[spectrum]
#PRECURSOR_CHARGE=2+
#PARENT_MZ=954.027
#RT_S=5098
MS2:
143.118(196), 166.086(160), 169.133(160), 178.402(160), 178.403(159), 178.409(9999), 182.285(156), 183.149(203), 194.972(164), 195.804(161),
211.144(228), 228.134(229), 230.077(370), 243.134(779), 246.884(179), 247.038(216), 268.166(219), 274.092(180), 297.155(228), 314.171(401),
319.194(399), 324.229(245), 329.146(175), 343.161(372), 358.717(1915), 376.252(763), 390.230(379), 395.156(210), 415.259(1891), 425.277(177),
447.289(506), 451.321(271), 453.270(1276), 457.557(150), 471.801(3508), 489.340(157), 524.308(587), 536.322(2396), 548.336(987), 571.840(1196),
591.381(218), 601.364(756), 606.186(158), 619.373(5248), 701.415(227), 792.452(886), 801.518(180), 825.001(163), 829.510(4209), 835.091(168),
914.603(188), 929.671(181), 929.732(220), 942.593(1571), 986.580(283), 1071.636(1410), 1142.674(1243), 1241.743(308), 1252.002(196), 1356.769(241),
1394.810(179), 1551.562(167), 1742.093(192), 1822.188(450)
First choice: (+304.21)-AATAPLLEAVDNLSAF
Confidence: 99%
Mods: a TMTpro tag on the N-terminus
Elemental formula: C80[13C]7H140N18[15N]2O27
Bond coverage: 11 of 15
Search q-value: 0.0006
From protein: Talin-1 (TLN1, Q9Y490)
Organism: Homo sapiens
Precursor neutral mass: 1906.039 Da
Termini: one end was not made by the enzyme
Marked peaks:
| m/z | ion |
|---|---|
| 619.373 | b4 |
| 829.510 | b6 |
| 942.593 | b7 |
| 1071.636 | b8 |
| 453.270 | internal-PLLE |
| 1142.674 | b9 |
| 548.336 | b3 |
| 376.252 | b1 |
| 601.364 | b4-H2O |
| 524.308 | internal-PLLEA |
| 447.289 | b2 |
| 314.171 | internal-LEA |
| 343.161 | internal-DNL |
| 1241.743 | b10 |
| 324.229 | internal-PLL |
| 1356.769 | b11 |
| 591.381 | a4 |
| 914.603 | a7 |
| 801.518 | a6 |
| 329.146 | internal-VDN |
| 166.086 | y1 |

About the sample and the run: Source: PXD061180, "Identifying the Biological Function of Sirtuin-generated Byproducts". Taxonomy: Homo sapiens. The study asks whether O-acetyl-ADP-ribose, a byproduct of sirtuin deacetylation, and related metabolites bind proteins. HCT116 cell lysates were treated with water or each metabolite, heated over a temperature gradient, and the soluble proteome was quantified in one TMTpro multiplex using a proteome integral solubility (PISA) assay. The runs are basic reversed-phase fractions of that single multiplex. Proteolytic enzyme: trypsin. Note that the data were acquired on Orbitrap Fusion Lumos with HCD fragmentation.